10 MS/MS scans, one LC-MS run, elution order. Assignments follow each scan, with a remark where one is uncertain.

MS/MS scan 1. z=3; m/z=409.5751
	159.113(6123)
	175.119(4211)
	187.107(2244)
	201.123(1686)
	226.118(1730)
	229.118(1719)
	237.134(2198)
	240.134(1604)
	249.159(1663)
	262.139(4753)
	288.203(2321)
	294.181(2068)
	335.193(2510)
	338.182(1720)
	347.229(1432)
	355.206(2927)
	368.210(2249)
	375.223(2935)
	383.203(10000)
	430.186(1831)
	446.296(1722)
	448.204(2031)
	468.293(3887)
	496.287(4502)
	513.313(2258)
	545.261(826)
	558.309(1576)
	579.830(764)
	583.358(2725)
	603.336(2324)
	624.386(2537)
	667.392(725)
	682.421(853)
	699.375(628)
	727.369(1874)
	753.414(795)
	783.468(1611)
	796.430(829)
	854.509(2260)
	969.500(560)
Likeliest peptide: (+26.02)-RAELKEVLDK
Chance of being right: 0.80
Alternative assignments: none
Marked peaks:
  237.134 b(2)-NH3
  240.134 b(4)-NH3++
  262.139 y(2)
  355.206 a(3)
  368.210 b(6)-H2O++
  375.223 y(3)
  383.203 b(3)
  468.293 a(4)
  496.287 b(4)
  603.336 y(5)
  624.386 b(5)

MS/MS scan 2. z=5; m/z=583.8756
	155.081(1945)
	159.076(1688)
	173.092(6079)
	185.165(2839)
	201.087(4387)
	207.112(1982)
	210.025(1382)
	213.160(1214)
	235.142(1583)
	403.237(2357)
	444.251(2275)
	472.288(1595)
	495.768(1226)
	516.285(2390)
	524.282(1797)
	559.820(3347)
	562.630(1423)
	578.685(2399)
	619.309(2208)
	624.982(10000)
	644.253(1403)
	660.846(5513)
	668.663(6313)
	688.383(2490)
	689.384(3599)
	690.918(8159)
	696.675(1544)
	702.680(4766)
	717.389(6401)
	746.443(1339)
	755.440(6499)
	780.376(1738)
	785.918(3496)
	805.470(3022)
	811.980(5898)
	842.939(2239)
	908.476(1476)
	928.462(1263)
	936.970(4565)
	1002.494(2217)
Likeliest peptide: AETGSESFTMGMNHLSDKTTAEVTGRR with an M+2 precursor
Chance of being right: 0.90
Alternative assignments: none
Theoretical neutral mass: 2912.3393 Da | Cleavages seen: 9 of 26 | Organism: Salmo salar | Order not fixed by the main ion series: A1-E2, T3-E6, S7-T9, G11-M12, H14-L15, S16-D17, T19-R27
Marked peaks:
  159.076 TG internal
  173.092 a(2)
  201.087 b(2)
  495.768 y(9)++
  524.282 y(14)+++
  559.820 y(10)++
  624.982 y(17)+++
  644.253 b(7)-H2O
  660.846 y(12)++
  668.663 y(18)+++
  780.376 y(21)+++
  785.918 y(14)++
  842.939 y(15)++
  928.462 y(17)-NH3++
  936.970 y(17)++
  1002.494 y(18)++

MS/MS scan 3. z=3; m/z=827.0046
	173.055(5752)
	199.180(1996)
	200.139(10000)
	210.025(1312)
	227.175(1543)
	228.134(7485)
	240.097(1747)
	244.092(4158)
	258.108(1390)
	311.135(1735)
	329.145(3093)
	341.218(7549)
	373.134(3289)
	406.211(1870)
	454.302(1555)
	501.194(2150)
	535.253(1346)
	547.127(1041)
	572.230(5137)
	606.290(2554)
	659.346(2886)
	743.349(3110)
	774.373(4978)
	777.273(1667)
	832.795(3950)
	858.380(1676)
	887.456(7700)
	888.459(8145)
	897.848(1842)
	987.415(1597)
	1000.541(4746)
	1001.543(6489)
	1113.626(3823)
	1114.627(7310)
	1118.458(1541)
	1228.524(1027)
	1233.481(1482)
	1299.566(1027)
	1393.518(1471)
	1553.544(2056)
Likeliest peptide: (+43.01)-EAEQALLQC(+57.02)C(+57.02)DMEDHAEC(+57.02)VK
Chance of being right: 0.90
Alternative assignments: none
Theoretical neutral mass: 2477.9920 Da | Cleavages seen: 16 of 19 | Order not fixed by the main ion series: L7-Q8, C18-K20
Marked peaks:
  173.055 b(1)
  244.092 b(2)
  311.135 AEQ-H2O internal
  329.145 AEQ internal
  373.134 b(3)
  406.211 y(3)
  501.194 b(4)
  535.253 y(4)
  572.230 b(5)
  606.290 y(5)
  743.349 y(6)
  777.273 y(12)++
  832.795 y(13)-NH3++
  858.380 y(7)
  897.848 y(14)++
  987.415 y(8)
  1118.458 y(9)
  1233.481 y(10)
  1393.518 y(11)
  1553.544 y(12)

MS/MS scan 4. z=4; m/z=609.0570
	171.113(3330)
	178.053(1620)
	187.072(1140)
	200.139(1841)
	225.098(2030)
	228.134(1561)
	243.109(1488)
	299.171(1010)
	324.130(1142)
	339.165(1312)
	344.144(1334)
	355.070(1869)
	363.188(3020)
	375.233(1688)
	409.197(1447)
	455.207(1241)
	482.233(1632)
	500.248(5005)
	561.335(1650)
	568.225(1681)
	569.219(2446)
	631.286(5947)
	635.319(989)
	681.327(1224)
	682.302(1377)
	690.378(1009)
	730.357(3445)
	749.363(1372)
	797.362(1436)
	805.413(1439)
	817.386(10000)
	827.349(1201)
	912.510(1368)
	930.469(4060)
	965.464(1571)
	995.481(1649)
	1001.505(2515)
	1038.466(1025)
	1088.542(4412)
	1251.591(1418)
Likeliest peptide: AVQNLDDIKNAYSALSVMHSEK
Chance of being right: 0.75
Alternative assignments: none
Marked peaks:
  171.113 b(2)
  200.139 VQ-CO internal
  225.098 HS internal
  228.134 VQ internal
  243.109 QN internal
  299.171 b(3)
  344.144 LDD internal
  363.188 y(3)
  409.197 y(7)++
  455.207 SVMH internal
  482.233 y(4)-H2O
  500.248 y(4)
  631.286 y(5)
  730.357 y(6)
  817.386 y(7)
  930.469 y(8)
  1001.505 y(9)
  1088.542 y(10)
  1251.591 y(11)

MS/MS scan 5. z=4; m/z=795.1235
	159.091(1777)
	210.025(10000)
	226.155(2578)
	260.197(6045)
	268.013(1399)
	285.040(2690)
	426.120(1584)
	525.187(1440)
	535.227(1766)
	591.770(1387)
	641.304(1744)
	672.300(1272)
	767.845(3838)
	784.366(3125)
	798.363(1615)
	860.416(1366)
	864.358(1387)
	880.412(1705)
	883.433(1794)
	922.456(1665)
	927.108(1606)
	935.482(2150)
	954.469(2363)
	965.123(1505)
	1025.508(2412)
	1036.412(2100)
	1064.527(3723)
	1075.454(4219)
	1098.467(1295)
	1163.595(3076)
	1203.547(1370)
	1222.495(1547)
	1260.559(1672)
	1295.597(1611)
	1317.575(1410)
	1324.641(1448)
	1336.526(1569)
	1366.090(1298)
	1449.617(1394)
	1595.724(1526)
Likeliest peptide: GEPNNSGGREPC(+57.02)IVINWGDEYRWNDIK with an M+2 precursor
Chance of being right: 0.55
Alternative assignments: none
Marked peaks:
  159.091 immonium W
  260.197 y(2)
  798.363 y(12)++
  1295.597 y(10)
  1449.617 b(25)-H2O++
  1595.724 y(12)

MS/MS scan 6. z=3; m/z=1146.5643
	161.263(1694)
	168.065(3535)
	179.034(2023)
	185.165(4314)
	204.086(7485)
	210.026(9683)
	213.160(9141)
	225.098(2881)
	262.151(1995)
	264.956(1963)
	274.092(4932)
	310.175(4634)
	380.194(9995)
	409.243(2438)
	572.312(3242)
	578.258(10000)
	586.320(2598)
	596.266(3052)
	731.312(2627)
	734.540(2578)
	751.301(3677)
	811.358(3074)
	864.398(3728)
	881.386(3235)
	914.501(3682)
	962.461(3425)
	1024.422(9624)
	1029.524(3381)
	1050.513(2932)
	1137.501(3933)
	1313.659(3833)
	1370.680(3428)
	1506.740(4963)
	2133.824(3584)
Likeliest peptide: ELHSEVDAVFSYENHLYMIKDDKVYVYK with an M+3 precursor
Chance of being right: 0.85
Alternative assignments: none
Theoretical neutral mass: 3433.6540 Da | Cleavages seen: 9 of 27 | Organism: Salmo salar | Order not fixed by the main ion series: E1-H3, S4-E5, D7-A8, V9-K20, D22-V24, Y27-K28
Marked peaks:
  310.175 y(2)
  380.194 b(3)
  409.243 y(3)
  572.312 y(4)
  578.258 b(5)-H2O
  596.266 b(5)
  881.386 b(8)
  914.501 y(7)
  962.461 b(9)-H2O
  1029.524 y(8)
  1370.680 y(22)++

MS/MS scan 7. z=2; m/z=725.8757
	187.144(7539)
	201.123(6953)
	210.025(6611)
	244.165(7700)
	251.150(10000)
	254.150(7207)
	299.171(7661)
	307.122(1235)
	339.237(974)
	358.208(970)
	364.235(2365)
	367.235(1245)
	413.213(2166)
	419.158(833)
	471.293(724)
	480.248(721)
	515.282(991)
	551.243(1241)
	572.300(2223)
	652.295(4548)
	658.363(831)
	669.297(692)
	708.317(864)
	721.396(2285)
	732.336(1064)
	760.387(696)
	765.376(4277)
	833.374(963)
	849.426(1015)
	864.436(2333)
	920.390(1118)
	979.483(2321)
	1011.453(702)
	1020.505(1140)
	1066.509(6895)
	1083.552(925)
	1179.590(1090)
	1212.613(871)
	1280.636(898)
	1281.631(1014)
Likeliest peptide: AVTISDVITSMAS(+27.99)K
Chance of being right: 0.45
Alternative assignments: AVTISDVITS(+27.99)MASK, probability 0.40
The site of the modification is ambiguous.
Marked peaks, taking the likeliest candidate:
  244.165 a(3)
  254.150 b(3)-H2O
  367.235 b(4)-H2O
  551.243 y(5)
  652.295 y(6)
  765.376 y(7)
  864.436 y(8)
  979.483 y(9)
  1066.509 y(10)
  1179.590 y(11)
  1280.636 y(12)
  1281.631 y(12) M+1

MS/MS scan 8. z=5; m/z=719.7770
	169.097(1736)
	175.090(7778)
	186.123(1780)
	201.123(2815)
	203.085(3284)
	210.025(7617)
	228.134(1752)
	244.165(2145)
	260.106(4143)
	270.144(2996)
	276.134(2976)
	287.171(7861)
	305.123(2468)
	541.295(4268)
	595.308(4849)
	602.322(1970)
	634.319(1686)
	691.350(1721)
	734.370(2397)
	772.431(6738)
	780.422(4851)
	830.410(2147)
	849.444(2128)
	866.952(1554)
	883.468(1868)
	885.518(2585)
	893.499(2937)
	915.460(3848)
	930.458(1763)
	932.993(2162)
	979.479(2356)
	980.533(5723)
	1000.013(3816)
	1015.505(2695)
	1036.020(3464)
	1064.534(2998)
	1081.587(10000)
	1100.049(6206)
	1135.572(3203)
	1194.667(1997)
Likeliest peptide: MAGLGLYGHYVRPHVGTYLDEAITSIK(+57.02)GYLDK
Chance of being right: 0.35
Alternative assignments: none
Marked peaks:
  175.090 a(2)
  203.085 b(2)
  228.134 GLG internal
  260.106 b(3)
  541.295 y(9)++
  595.308 y(5)
  734.370 b(20)+++
  780.422 y(6)
  893.499 y(7)
  980.533 y(8)
  1081.587 y(9)
  1194.667 y(10)

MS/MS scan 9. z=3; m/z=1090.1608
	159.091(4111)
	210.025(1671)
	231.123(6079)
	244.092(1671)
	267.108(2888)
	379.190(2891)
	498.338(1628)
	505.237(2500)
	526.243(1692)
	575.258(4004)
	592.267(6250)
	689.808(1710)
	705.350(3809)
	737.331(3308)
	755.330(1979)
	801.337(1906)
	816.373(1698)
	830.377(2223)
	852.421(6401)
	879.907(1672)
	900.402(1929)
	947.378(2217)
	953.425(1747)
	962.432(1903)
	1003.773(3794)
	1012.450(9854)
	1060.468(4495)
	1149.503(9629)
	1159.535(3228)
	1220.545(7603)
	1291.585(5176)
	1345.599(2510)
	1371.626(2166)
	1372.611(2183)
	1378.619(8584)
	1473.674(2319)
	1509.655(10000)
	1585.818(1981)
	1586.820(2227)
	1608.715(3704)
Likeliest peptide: MKHEC(+57.02)GGFLVADQWVMSAAHC(+57.02)FLSGSEGR with an M+1 precursor
Chance of being right: 0.99
Alternative assignments: none
Theoretical neutral mass: 3266.4518 Da | Cleavages seen: 17 of 28 | Organism: Salmo salar | Order not fixed by the main ion series: M1-E4, C5-F8, A11-D12, G25-R29
Marked peaks:
  159.091 immonium W
  244.092 DQ internal
  267.108 HE internal
  379.190 b(3)-H2O
  505.237 y(5)
  526.243 b(4)
  575.258 y(10)++
  592.267 y(6)
  689.808 y(13)++
  705.350 y(7)
  737.331 b(13)++
  755.330 y(14)++
  830.377 b(14)++
  852.421 y(8)
  879.907 b(15)++
  947.378 b(8)
  953.425 y(17)-NH3++
  1012.450 y(9)
  1060.468 b(9)
  1149.503 y(10)
  1159.535 b(10)
  1220.545 y(11)
  1291.585 y(12)
  1345.599 b(12)
  1378.619 y(13)
  1509.655 y(14)
  1608.715 y(15)

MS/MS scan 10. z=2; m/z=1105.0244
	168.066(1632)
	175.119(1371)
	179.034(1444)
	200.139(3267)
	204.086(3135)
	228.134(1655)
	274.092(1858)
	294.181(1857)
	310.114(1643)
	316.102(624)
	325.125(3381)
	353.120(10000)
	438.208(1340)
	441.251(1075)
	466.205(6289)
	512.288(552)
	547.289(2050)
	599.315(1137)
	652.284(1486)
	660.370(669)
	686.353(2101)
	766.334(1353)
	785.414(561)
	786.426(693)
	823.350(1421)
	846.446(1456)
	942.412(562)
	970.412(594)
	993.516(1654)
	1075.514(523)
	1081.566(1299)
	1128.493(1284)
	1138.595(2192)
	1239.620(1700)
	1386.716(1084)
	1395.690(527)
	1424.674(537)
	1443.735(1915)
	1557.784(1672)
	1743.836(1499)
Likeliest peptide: (+43.01)-GDHLWNGFTGPAQVSSAFFK
Chance of being right: 0.90
Alternative assignments: none
Theoretical neutral mass: 2208.0389 Da | Cleavages seen: 14 of 19 | Organism: Salmo salar | Order not fixed by the main ion series: G1-H3, P11-Q13, F19-K20
Marked peaks:
  200.139 QV-CO internal
  228.134 QV internal
  294.181 y(2)
  325.125 a(3)
  353.120 b(3)
  438.208 a(4)
  441.251 y(3)
  466.205 b(4)
  512.288 y(4)
  599.315 y(5)
  652.284 b(5)
  686.353 y(6)
  766.334 b(6)
  785.414 y(7)
  823.350 b(7)
  970.412 b(8)
  1081.566 y(10)
  1128.493 b(10)
  1138.595 y(11)
  1239.620 y(12)
  1386.716 y(13)
  1443.735 y(14)
  1557.784 y(15)
  1743.836 y(16)

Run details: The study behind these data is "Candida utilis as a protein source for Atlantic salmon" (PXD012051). Species of origin: Salmo salar. Conditions of this sample: material: blood plasma. The digestion used trypsin. MS/MS acquired on Q Exactive.